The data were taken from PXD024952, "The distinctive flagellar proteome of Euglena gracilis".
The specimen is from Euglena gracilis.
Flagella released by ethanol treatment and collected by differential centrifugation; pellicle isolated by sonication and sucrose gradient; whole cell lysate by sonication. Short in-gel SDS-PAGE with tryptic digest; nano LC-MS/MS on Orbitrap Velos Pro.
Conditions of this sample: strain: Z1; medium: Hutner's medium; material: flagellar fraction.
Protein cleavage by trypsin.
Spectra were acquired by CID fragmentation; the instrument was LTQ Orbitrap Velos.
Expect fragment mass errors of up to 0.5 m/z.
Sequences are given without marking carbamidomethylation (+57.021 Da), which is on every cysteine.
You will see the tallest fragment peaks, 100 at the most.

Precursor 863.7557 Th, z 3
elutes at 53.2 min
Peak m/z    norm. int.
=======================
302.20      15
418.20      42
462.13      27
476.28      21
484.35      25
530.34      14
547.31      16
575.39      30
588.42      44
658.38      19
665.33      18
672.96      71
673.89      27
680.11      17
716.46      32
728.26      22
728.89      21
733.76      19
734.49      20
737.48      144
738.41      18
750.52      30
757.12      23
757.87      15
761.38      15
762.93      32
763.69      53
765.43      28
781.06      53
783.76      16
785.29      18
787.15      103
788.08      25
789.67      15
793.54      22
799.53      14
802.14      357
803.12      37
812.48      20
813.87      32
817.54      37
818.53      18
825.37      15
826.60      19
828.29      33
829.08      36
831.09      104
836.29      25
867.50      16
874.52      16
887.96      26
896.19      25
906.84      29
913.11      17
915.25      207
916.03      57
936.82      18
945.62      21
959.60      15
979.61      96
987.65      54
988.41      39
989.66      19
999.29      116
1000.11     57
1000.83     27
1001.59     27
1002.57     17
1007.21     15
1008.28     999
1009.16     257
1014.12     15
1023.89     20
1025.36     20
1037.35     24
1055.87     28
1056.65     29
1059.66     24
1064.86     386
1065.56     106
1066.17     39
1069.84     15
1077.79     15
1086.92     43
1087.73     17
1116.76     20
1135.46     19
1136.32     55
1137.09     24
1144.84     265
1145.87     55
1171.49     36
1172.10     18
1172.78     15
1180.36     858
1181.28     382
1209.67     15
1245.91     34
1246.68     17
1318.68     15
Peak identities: 418.20 (y3 +NER); 588.42 (y5 +AV); 716.46 (y6 +Q); 817.54 (y7 +T); 945.62 (y8 +Q); 1059.66 (y10 +GG); 672.96 (y12++ +RE); 737.48 (y13++ +E); 802.14 (y14++ +E); 915.25 (y16++ +LL); 979.61 (y17++ +E); 1008.28 (y18++ +G); 1064.86 (y19++ +I); 1144.84 (y20++ +C); 1180.36 (y21++ +A); 787.15 (y21+++); 831.09 (y22+++ +M); 462.13 (b4); 575.39 (b5 +I); 987.65 (b9); 1001.59 (b18++); 999.29 (y18-H2O++); 818.53 (y7 13C)
Candidate: VMACIGELLEEREGGQTQAVNER, probability 0.99
Mods: only the fixed ones
Molecular formula: C105H177N33O39S2
Precursor error: +5.0 ppm
Intensity explained: 61%
Backbone bonds with an ion: 16 of 22
Protein match: Triosephosphate isomerase (Q6VEG6)
Position in protein: 126-148
Measured neutral mass: 2588.245 Da